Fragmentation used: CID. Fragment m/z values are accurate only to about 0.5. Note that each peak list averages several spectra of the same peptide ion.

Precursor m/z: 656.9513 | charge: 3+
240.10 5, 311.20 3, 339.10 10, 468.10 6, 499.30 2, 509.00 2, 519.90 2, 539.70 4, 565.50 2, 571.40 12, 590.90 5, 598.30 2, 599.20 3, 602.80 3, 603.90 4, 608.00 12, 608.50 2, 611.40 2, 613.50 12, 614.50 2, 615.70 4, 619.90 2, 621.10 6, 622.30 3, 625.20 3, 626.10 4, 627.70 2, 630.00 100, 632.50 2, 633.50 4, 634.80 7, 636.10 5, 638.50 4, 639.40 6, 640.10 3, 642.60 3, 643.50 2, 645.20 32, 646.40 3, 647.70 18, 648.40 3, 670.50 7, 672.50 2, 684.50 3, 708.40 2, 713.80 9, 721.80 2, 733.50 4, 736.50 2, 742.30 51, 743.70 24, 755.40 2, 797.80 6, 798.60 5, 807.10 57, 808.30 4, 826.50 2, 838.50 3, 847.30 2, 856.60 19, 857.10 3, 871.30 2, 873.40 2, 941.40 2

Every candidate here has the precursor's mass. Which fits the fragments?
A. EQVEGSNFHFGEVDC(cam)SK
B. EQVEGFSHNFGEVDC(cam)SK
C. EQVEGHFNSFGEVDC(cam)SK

EQVEGSNFHFGEVDC(cam)SK, candidate A.

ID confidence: 99%
Peaks accounted for:
m/z 630.00: b6
m/z 807.10: y14++
m/z 742.30: y13++
m/z 856.60: y15++
m/z 571.40: y15+++
m/z 613.50: y10++
m/z 339.10: b3-H2O
m/z 713.80: y12++
m/z 670.50: y11++
m/z 240.10: b2-H2O
m/z 539.70: y9++
m/z 941.40: y8